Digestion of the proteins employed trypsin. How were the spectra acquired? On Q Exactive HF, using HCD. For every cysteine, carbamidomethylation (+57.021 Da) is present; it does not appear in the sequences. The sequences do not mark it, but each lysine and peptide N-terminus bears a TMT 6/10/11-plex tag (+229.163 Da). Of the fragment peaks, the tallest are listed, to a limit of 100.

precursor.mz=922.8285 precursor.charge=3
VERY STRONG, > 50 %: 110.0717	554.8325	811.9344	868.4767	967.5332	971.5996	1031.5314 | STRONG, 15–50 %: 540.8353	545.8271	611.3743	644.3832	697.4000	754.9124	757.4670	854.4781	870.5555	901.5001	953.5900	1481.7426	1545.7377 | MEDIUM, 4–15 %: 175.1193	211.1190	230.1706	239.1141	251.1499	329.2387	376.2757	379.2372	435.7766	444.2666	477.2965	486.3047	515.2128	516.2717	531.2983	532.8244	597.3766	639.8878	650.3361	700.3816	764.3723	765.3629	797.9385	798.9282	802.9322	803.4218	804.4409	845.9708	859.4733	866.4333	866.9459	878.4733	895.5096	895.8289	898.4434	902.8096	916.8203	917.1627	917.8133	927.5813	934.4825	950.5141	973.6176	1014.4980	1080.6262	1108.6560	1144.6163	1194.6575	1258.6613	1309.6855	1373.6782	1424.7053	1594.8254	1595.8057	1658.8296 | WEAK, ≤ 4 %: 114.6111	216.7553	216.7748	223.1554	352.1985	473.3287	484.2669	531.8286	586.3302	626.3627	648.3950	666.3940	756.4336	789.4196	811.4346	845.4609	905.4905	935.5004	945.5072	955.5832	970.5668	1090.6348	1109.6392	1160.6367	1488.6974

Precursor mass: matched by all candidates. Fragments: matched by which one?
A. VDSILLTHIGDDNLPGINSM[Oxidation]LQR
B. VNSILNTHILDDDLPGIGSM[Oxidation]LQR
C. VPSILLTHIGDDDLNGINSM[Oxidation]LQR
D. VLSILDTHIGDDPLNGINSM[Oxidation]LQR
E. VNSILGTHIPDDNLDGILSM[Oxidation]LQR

VDSILLTHIGDDNLPGINSM[Oxidation]LQR, choice A. Tally of matched b and y ions: 28 for A, 7 for B, 7 for C, 20 for D and 4 for E.

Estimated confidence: confident
Assigned peaks:
175.1193,y1 +R
650.3361,y5
764.3723,y6 +N
934.4825,y8 +GI
1031.5314,y9 +P
516.2717,y9^2
1144.6163,y10 +L
1258.6613,y11 +N
1373.6782,y12 +D
1545.7377,y14 +GD
1658.8296,y15 +I
898.4434,y16^2 +H
329.2387,b1 +V
444.2666,b2 +D
531.2983,b3 +S
644.3832,b4 +I
757.4670,b5 +L
870.5555,b6 +L
971.5996,b7 +T
1108.6560,b8 +H
554.8325,b8^2
611.3743,b9^2 +I
639.8878,b10^2 +G
697.4000,b11^2 +D
754.9124,b12^2 +D
811.9344,b13^2 +N
868.4767,b14^2 +L
945.5072,b16^2 +PG
586.3302,y5-64
967.5332,y9-64
1014.4980,y9-17
484.2669,y9-64^2
1194.6575,y11-64
1309.6855,y12-64
1481.7426,y14-64
1594.8254,y15-64
953.5900,b7-18
545.8271,b8-18^2
802.9322,b13-18^2
803.4218,b13-17^2
859.4733,b14-18^2
901.5001,precursor-64^3
916.8203,precursor-18^3
211.1190,TH-28 internal
223.1554,HI-28 internal
239.1141,TH internal
251.1499,HI internal
352.1985,LTH internal
110.0717,Imm-H
230.1706,cleaved tag
917.1627,precursor-18^3 M+1